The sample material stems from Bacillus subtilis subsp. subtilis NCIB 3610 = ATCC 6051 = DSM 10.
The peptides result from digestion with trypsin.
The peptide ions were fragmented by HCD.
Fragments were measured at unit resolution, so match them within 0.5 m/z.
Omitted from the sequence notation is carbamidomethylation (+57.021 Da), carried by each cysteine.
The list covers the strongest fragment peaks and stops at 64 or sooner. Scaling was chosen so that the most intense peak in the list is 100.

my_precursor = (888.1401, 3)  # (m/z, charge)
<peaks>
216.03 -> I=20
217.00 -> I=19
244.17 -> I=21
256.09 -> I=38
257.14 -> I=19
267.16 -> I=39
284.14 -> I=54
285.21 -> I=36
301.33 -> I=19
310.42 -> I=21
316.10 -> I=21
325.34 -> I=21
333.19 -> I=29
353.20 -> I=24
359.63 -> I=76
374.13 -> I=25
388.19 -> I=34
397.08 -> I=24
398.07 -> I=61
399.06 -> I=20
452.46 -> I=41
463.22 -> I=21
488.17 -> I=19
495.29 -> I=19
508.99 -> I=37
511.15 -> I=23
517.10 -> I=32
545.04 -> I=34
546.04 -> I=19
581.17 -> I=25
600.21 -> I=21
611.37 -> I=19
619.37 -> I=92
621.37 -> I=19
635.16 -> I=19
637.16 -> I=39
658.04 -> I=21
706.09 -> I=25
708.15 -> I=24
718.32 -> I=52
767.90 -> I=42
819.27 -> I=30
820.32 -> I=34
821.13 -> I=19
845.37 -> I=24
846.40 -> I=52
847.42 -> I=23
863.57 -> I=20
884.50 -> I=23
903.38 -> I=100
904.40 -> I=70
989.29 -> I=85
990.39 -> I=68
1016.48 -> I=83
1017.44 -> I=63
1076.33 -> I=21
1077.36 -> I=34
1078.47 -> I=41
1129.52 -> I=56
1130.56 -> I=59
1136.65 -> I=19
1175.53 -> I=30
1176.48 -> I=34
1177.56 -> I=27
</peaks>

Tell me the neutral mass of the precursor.
2661.398 Da. Working: subtract the proton mass 1.00728 from the m/z, then multiply by 3.

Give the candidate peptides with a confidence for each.
HEPVGVVGQIIPWNFPLLMAMWK [almost certain, 99%]

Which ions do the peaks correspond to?
333.19 [y2], 989.29 [y8], 495.29 [y8^2+], 1136.65 [y9], 267.16 [b2], 463.22 [b4], 619.37 [b6], 310.42 [b6^2+], 718.32 [b7], 359.63 [b7^2+], 388.19 [b8^2+], 903.38 [b9], 452.46 [b9^2+], 1016.48 [b10], 508.99 [b10^2+], 1129.52 [b11], 316.10 [y2-17], 517.10 [y4-18], 904.40 [b9 isotope], 990.39 [y8 isotope], 1017.44 [b10 isotope]

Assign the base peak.
Peak m/z 903.38 -> b9: the first 9 residues (HEPVGVVGQ), charge 1+.

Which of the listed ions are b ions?
b2, b4, b6, b7, b8, b9, b10 and b11.